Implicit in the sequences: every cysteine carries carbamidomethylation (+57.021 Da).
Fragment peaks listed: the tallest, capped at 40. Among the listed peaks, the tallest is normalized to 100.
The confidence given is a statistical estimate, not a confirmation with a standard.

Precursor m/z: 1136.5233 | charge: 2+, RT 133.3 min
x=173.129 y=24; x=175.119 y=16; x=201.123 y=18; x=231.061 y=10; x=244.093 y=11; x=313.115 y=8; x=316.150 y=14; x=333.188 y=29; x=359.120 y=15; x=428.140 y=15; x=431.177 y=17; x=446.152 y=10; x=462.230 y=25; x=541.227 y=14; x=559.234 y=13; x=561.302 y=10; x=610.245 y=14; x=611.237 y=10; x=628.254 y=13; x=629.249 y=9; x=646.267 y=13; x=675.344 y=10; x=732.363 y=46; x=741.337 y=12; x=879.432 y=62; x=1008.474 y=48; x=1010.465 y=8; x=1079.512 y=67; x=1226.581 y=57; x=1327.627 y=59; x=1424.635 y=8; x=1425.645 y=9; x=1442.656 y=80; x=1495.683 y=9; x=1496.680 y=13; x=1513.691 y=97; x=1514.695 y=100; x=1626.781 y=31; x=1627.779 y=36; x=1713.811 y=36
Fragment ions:
173.13	a2
175.12	y1
201.12	b2
231.06	int DD
244.09	int DQ
316.15	b3
333.19	y3
359.12	int DDQ
431.18	b4
446.15	int DDQS
462.23	y4
541.23	b5-H2O
559.23	b5
561.30	y5
628.25	b6-H2O
646.27	b6
675.34	y6
732.36	y7
741.34	b7-H2O
879.43	y8
1008.47	y9
1079.51	y10
1226.58	y11
1327.63	y12
1424.64	y13-H2O
1425.65	y13-H2O isotope
1442.66	y13
1495.68	y14-H2O
1496.68	y14-H2O isotope
1513.69	y14
1514.70	y14 isotope
1626.78	y15
1627.78	y15 isotope
1713.81	y16
Leading candidate: SLDDQSLADTFAEFGNVESAR
Estimated probability: 0.99
Next best: n/a
Modified residues: none | Theoretical neutral mass: 2271.0291 Da | Precursor mass error: +1.3 ppm | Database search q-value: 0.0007 | Source protein: RNA-binding protein (B9G79_11775, A0A1Z3N9T6) | Protein's organism: Bdellovibrio bacteriovorus | Precursor neutral mass: 2271.032 Da | Peptide ends: one end was not made by the enzyme

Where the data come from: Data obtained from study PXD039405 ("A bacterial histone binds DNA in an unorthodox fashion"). Sample conditions: organism: Bdellovibrio bacteriovorus; material: cells; extract: whole cell extract; method: Q Exactive, HCD, 120 min gradient. Protein digestion was performed with trypsin. The spectra were recorded with HCD fragmentation.